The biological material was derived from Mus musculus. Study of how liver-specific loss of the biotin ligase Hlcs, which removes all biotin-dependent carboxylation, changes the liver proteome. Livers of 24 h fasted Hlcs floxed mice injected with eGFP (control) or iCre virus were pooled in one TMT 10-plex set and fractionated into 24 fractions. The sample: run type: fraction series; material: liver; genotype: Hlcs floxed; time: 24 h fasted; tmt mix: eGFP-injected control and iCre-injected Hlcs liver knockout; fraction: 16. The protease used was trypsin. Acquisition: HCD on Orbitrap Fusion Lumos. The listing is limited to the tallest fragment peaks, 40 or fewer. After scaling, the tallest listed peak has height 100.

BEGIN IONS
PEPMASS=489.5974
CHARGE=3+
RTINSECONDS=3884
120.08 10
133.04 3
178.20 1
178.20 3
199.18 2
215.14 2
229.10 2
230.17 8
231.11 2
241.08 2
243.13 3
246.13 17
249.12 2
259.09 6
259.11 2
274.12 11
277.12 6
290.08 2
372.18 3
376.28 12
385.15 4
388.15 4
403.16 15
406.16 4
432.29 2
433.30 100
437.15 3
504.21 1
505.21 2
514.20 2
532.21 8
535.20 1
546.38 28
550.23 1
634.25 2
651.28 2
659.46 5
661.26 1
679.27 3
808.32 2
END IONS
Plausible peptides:
1. C[Carbamidomethyl]LEEFELLGK[TMT6plex]	99%
Mods: carbamidomethylation on C1 and a TMT 6/10/11-plex tag on K10 | Molecular formula: C63[13C]4H108N13[15N]O20S | Calculated mass: 1465.7690 Da | Cleavages seen: 8 of 9 | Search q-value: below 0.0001 | Protein match: Eukaryotic translation initiation factor 3 subunit C (Eif3c, Q8R1B4) | Position in protein: 79-88 | Order not shown by the fragments: C1-L2
Peaks accounted for:
120.08: imm F
133.04: a1
215.14: internal LE-28
230.17: tag ion
241.08: internal EE-18
243.13: internal LE
246.13: a2
249.12: internal EF-28
259.09: internal EE
259.11: internal EF-18
274.12: b2
277.12: internal EF
372.18: internal LEE
376.28: y1
385.15: b3-18
388.15: internal EEF-18
403.16: b3
406.16: internal EEF
433.30: y2
504.21: a4
514.20: b4-18
532.21: b4
535.20: internal EEFE
546.38: y3
651.28: a5
659.46: y4
661.26: b5-18
679.27: b5
808.32: b6